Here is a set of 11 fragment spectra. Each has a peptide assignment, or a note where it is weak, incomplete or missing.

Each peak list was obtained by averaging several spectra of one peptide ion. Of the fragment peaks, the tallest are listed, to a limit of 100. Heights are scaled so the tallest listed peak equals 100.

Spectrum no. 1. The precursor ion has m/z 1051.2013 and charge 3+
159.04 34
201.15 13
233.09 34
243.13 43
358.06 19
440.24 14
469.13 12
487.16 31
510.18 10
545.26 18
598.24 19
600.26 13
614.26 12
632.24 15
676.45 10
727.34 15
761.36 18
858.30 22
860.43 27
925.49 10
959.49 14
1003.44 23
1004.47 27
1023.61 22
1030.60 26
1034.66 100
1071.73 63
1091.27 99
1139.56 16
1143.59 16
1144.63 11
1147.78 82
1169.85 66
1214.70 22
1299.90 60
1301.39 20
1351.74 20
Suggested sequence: LEEDEELLINGEDSTLHALAVVTDAEVVK, probability 0.90
Mods: none
Ion assignments:
1034.66,y20++
1091.27,y21++
1147.78,y22++
243.13,b2
487.16,b4
860.43,y8
1030.60,y10
1214.70,y12
858.30,b7
1351.74,y13
598.24,b5-H2O
761.36,y7
545.26,y5
1143.59,y11
959.49,y9
469.13,b4-H2O
1144.63,y11 isotope
676.45,y13++

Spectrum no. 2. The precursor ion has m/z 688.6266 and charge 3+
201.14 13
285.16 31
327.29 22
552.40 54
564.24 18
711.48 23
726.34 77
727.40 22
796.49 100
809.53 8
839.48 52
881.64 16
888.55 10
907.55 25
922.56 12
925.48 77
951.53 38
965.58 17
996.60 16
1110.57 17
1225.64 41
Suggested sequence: M(+15.99)HYDYIN(+0.98)GGAEDEYTLR, probability 0.99
Mods: oxidation on M1 and deamidation on N7
Ion assignments:
796.49,y6
925.48,y7
726.34,b5
552.40,y4
839.48,b6
1225.64,y11
285.16,b2
907.55,y7-H2O
727.40,b5 isotope
1110.57,y10
996.60,y8
881.64,y15-H2O++

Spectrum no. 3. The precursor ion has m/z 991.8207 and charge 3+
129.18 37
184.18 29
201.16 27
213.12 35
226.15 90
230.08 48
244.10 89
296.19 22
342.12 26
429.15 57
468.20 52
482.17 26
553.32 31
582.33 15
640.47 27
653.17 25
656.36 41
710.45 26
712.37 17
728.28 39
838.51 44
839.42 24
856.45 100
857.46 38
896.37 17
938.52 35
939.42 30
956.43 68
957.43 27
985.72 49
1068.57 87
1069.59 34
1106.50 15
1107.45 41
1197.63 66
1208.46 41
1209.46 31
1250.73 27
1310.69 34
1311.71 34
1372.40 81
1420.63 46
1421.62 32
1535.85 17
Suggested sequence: QTPESFEHPAPSEPQ(+0.98)LEIVEANINAPK, probability 0.60; else Q(+0.98)TPESFEHPAPSEPQLEIVEANINAPK, probability 0.25
Same sequence; the site is what is uncertain.
Ion assignments under the best match:
856.45,y8
226.15,y2-H2O
244.10,y2
1068.57,y10
1372.40,y25++
956.43,b8
1197.63,y11
429.15,y4
985.72,precursor-H2O+++
230.08,b2
656.36,y6
1107.45,b10-NH3
857.46,y8 isotope
1069.59,y10 isotope
1310.69,y12
1311.71,y12 isotope
1250.73,y23-H2O++
957.43,b8 isotope
710.45,b13-H2O++ or y7-NH3
1106.50,b10-H2O

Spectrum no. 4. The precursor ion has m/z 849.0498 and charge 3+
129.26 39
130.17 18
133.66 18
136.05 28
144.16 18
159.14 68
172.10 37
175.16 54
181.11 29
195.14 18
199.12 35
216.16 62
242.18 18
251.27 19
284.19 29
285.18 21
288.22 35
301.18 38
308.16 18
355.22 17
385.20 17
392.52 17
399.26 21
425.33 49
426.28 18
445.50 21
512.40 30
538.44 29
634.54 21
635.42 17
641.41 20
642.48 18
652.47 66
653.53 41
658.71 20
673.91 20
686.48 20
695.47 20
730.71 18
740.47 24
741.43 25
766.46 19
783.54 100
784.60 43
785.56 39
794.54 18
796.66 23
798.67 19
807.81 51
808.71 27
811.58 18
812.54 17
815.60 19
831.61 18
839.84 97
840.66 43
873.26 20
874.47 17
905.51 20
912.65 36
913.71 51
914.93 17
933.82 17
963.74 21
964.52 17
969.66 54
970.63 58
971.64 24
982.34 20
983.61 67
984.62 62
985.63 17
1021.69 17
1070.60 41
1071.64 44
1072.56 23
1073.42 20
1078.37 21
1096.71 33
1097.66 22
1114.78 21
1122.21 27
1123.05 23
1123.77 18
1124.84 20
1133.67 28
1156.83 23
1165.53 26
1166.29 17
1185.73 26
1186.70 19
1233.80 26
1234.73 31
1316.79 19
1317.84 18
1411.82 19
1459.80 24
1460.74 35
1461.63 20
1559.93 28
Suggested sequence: NGETYNGHLVN(+0.98)C(+57.02)DTWMNIHLR, probability 0.50; else NGETYNGHLVNC(+57.02)DTWMN(+0.98)IHLR, probability 0.40; else NGETYN(+0.98)GHLVNC(+57.02)DTWMNIHLR, probability 0.05
Same sequence; the site is what is uncertain.
Ion assignments under the best match:
783.54,y6
159.14,Imm-W
652.47,y5
969.66,y7
175.16,y1
425.33,y3
784.60,y6 isotope
1070.60,y8
301.18,b3
172.10,b2
288.22,y2
1460.74,y11
538.44,y4
284.19,b3-NH3
136.05,Imm-Y
1185.73,y9
1461.63,y11 isotope
905.51,y14++
766.46,y6-NH3
1186.70,y9 isotope
144.16,a2
426.28,y3 isotope
385.20,b4-NH3
392.52,y6++

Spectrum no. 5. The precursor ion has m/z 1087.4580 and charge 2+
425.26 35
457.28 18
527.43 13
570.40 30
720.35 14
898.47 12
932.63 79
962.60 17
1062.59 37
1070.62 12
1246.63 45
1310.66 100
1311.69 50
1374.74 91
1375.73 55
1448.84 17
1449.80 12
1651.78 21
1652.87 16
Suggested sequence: M(+15.99)VPDPDEPSQTLYDTM(+15.99)M(+15.99)R, probability 0.60
Ion assignments:
1374.74,y11
1375.73,y11 isotope
1062.59,y8
570.40,y4

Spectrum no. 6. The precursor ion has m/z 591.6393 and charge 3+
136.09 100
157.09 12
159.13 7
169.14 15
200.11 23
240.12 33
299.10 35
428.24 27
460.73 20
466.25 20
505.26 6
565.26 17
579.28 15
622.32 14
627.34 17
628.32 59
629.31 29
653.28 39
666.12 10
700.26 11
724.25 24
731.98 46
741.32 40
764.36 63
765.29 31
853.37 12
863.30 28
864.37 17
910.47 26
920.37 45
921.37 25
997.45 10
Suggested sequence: MKEEM(+15.99)VVGLSAPGPVGR, probability 0.65; else M(+15.99)KEEMVVGLSAPGPVGR, probability 0.25
Same sequence; the site is what is uncertain.
Ion assignments under the best match:
764.36,b6
628.32,y13++
920.37,b8
653.28,y7
765.29,b6 isotope
863.30,b7
428.24,y4
910.47,y10
921.37,b8 isotope
460.73,b8++
864.37,b7 isotope
565.26,y6-NH3
853.37,y9
157.09,y1-H2O
505.26,y11++

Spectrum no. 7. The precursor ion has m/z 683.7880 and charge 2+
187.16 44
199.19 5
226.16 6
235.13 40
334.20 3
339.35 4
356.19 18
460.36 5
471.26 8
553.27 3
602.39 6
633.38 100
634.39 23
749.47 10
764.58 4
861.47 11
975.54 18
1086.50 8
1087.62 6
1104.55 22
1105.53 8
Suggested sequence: MMENIDPEEMK, probability 0.90
Mods: none
Ion assignments:
633.38,y5
235.13,a2
634.39,y5 isotope
1104.55,y9
975.54,y8
861.47,y7
1105.53,y9 isotope
1086.50,y9-H2O
602.39,b5-NH3

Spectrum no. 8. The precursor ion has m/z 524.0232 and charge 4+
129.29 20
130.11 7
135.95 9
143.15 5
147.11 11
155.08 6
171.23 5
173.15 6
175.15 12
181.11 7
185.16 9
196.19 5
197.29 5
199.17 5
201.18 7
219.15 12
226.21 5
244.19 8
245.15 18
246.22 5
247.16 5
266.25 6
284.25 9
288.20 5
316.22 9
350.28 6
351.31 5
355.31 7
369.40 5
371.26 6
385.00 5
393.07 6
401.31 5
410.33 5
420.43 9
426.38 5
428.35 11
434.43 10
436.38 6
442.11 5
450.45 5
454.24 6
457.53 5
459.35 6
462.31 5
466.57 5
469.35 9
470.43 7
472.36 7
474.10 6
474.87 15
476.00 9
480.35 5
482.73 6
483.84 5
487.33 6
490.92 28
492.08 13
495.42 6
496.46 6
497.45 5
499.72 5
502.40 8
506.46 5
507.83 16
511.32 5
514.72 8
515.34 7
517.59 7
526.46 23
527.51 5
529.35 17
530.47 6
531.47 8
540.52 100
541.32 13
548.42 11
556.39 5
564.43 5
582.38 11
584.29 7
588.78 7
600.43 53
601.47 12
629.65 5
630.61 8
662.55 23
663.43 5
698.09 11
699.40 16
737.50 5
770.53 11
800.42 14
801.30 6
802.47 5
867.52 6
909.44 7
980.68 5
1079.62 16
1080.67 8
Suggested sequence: LVHHLHAN(+0.98)GVPM(+15.99)AVATGSHK, probability 0.99
Mods: deamidation on N8 and oxidation on M12
Ion assignments:
540.52,b10++
600.43,b5 or y6
490.92,b9++
662.55,b12++
529.35,y5
699.40,y7
507.83,y10++
1079.62,b10
770.53,y8
582.38,b5-H2O or y6-H2O
698.09,b13++
147.11,y1
548.42,y11-H2O++
428.35,y4
469.35,b4-H2O
185.16,a2
284.25,y2
1080.67,b10 isotope
244.19,b4++
487.33,b4
266.25,y2-H2O
530.47,y5 isotope
350.28,b3
371.26,y3
737.50,b6
980.68,b9
511.32,y5-H2O

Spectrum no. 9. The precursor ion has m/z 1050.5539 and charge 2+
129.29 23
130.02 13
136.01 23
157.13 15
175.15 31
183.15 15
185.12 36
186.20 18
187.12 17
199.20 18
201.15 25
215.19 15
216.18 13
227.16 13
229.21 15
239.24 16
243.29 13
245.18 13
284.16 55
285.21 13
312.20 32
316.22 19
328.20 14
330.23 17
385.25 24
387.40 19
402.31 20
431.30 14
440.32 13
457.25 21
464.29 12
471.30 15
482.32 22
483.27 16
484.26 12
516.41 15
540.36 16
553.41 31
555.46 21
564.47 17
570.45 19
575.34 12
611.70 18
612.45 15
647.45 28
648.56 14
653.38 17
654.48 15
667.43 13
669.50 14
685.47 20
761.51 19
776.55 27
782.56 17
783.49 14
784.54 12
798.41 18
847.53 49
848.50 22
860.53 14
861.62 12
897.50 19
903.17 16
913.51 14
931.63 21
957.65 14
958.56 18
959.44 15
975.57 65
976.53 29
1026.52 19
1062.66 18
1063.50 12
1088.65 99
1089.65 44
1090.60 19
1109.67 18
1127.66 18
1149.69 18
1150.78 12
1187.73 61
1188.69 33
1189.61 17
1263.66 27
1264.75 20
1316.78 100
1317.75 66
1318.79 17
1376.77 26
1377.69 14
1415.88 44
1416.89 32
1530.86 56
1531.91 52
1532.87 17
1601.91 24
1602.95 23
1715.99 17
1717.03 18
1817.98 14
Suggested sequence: LAVTNADVEVLQAEMELVR, probability 0.99
Mods: none
Ion assignments:
1316.78,y11
1088.65,y9
1317.75,y11 isotope
975.57,y8
1187.73,y10
1530.86,y13
284.16,b3
1531.91,y13 isotope
847.53,y7
1089.65,y9 isotope
1415.88,y12
185.12,b2
1188.69,y10 isotope
1416.89,y12 isotope
553.41,b6-NH3
175.15,y1
976.53,y8 isotope
647.45,y5
776.55,y6
1601.91,y14
385.25,b4
1602.95,y14 isotope
482.32,b5-NH3
848.50,y7 isotope
685.47,b7
387.40,y3
570.45,b6
958.56,y8-NH3 or y17++
1717.03,y15 isotope
1715.99,y15
516.41,y4
157.13,y1-H2O or a2
471.30,a5
913.51,b9
648.56,y5 isotope
667.43,b7-H2O
784.54,b8

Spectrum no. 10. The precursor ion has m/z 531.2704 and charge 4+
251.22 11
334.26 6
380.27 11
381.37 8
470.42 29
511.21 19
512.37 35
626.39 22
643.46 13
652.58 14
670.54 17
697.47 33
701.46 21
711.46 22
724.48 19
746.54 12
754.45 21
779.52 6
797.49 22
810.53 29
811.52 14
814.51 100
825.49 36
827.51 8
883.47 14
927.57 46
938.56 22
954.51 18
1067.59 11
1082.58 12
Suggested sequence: LAM(+15.99)LHEVQEQLNSTHVEK, probability 0.90
Mods: oxidation on M3
Ion assignments:
814.51,y7
927.57,y8
512.37,y4
697.47,y12-H2O++
810.53,b7
938.56,b8
711.46,b6
670.54,y17+++
811.52,b7 isotope
746.54,b13-H2O++
1067.59,b9

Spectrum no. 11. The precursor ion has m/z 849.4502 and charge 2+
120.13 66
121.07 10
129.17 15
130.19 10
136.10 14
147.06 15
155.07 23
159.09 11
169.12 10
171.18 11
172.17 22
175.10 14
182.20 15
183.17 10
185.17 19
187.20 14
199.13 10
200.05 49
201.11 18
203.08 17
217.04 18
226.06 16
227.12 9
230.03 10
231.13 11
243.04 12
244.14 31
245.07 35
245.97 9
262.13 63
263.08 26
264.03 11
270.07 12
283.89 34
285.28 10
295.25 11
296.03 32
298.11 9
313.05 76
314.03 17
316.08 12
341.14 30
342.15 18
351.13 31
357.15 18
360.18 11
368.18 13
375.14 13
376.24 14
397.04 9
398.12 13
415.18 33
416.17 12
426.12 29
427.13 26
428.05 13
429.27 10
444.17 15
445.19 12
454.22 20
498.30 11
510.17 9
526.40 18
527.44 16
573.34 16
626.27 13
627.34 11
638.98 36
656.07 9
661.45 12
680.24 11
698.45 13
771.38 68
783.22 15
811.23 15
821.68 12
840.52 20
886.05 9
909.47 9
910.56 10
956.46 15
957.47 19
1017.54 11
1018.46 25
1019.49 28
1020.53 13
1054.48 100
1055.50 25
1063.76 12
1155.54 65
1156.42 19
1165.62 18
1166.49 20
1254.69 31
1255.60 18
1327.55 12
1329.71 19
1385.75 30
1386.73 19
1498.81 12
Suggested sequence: QALMVTPWPTTDLPK, probability 0.99
Mods: none
Ion assignments:
1054.48,y9
313.05,b3
771.38,y7
1155.54,y10
200.05,b2
296.03,b3-NH3
1254.69,y11
244.14,y2
1385.75,y12
426.12,b4-H2O
1055.50,y9 isotope
840.52,precursor-H2O++
454.22,y4-H2O
1156.42,y10 isotope
957.47,y8
1386.73,y12 isotope
357.15,y3
1255.60,y11 isotope
573.34,y5
147.06,y1
444.17,b4
626.27,b6-H2O
1498.81,y13
159.09,Imm-W
909.47,b8-H2O

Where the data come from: Sample organism: Zea mays. Fragmentation was done with HCD. Fragment m/z values are accurate only to about 0.5.